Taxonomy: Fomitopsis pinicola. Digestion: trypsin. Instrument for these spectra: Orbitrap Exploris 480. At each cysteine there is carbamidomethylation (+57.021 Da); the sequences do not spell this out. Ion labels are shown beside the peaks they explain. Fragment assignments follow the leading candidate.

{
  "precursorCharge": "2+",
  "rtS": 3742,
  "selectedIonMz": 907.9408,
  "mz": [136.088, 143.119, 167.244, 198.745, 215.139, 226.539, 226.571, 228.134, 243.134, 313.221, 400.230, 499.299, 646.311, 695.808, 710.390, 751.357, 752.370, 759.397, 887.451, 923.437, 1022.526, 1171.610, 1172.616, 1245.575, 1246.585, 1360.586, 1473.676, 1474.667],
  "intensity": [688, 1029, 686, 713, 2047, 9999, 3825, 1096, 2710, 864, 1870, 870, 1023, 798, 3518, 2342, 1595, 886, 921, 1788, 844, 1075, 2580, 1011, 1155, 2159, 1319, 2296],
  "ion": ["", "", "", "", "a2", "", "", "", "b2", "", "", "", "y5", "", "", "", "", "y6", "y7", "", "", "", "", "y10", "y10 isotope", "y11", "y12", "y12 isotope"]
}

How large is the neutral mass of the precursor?
1813.867 Da; that is (m/z − 1.00728) times 2.

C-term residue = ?
It is arginine (R).

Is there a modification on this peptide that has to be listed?
No.

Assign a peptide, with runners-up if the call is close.
* ELVLDENDQLQEVDR | almost certain

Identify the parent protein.
Uncharacterized protein (FOMPIDRAFT_97285, S8ECV4, Fomitopsis schrenkii), residues 1528 to 1542.

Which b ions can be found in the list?
b2.

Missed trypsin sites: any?
No missed cleavages.